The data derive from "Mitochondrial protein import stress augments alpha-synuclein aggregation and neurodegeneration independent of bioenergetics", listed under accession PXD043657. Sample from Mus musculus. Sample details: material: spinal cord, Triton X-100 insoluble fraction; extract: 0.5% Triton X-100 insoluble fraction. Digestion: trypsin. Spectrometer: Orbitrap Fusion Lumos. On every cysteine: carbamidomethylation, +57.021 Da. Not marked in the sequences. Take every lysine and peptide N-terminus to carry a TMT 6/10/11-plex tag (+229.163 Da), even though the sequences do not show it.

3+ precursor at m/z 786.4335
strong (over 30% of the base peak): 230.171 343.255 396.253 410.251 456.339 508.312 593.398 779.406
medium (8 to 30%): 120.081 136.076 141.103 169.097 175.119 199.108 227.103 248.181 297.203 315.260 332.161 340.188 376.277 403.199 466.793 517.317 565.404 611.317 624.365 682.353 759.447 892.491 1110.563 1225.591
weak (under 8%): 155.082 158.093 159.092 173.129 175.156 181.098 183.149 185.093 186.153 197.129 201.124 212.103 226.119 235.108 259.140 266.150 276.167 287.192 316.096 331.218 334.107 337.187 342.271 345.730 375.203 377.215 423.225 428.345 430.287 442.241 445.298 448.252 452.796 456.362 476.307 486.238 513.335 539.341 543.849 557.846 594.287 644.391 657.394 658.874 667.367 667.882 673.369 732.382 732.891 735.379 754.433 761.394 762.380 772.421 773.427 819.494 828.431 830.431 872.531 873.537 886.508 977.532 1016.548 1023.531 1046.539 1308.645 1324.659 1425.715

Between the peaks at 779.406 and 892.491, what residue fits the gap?
Observed 113.085, residue mass 113.084, matched to leucine or isoleucine (L/I).

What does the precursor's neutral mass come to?
Applying (m/z − 1.00728) × 3 yields 2356.279 Da.

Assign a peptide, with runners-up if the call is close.
ILHPELTVDSMIPAYATTR - confident

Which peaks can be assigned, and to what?
593.398: b3
410.251: b5++
779.406: y7
456.339: b2
230.171: tag ion
508.312: b7-H2O++
343.255: b1
227.103: internal PE
565.404: a3
1110.563: y10
175.119: y1
466.793: b6++
199.108: internal PE-CO
169.097: internal PA
136.076: imm Y
1225.591: y11
315.260: a1
624.365: b9++
297.203: b3++
340.188: internal PEL
332.161: internal PAY
892.491: y8
611.317: y5
403.199: internal PAYA
517.317: b7++
141.103: internal PA-CO
682.353: y6
819.494: b5
1023.531: y9
1425.715: y13
1324.659: y12
762.380: y7-NH3
448.252: y4
235.108: internal AY
201.124: internal TV
377.215: y3
173.129: internal TV-CO
316.096: internal DSM-H2O
345.730: b4++
428.345: a2
276.167: y2
667.882: b10++
594.287: y5-NH3
158.093: y1-NH3
557.846: b8-H2O++
334.107: internal DSM
259.140: y2-NH3
761.394: y7-H2O
658.874: b10-H2O++

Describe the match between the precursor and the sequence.
The m/z calculates to 786.4294, so the error is +5.2 ppm.

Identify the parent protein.
Ganglioside-induced differentiation-associated protein 1 (Gdap1, O88741), residues 141 to 159.

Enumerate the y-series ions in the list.
y1, y2, y3, y4, y5, y6, y7, y8, y9, y10, y11, y12 and y13.

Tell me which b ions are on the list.
b1, b2, b3, b4, b5, b6, b7, b9 and b10.